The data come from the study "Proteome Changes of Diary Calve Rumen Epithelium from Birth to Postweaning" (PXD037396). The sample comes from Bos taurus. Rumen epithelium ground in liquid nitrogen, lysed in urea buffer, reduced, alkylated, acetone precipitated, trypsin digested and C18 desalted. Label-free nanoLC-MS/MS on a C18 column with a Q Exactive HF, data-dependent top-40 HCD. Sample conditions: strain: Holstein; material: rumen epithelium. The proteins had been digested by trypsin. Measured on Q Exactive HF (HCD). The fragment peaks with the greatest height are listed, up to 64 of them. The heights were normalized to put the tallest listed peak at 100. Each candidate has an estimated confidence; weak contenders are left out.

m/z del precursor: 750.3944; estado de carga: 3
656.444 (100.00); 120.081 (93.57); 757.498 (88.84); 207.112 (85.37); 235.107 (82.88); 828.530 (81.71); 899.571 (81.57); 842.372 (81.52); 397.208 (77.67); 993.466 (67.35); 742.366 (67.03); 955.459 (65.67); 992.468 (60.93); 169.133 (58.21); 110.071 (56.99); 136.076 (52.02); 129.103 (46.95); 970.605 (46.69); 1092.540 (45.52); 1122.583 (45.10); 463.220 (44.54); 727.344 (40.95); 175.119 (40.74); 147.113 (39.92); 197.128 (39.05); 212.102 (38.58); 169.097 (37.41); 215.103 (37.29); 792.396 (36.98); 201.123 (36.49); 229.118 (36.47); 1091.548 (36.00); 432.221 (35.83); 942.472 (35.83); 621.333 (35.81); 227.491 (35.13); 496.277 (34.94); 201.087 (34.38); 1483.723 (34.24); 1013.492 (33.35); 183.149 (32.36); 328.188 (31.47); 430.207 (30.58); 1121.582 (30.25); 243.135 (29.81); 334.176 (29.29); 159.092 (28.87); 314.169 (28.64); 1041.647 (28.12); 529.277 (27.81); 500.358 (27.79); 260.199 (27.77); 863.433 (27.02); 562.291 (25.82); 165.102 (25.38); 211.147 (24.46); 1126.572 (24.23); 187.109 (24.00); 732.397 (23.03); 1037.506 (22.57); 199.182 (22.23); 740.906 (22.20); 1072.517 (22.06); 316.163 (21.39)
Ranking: {"SFVEVTEEGTEAAAATGVVIIR": "99%"}
Modifications: none | Theoretical neutral mass: 2248.1587 Da | Mass error: +1.2 ppm | Stretches of unproven order: S1-F2, T6-E11, G17-V18, V19-I21
Fragment matches:
y1 175.119
y4 500.358
y6 656.444
y7 757.498
y8 828.530
y9 899.571
y10 970.605
y11 1041.647
b2 235.107
b3 334.176
b4 463.220
b5 562.291
b3-H2O 316.163
a2 207.112
internal VEV 328.188
immonium F 120.081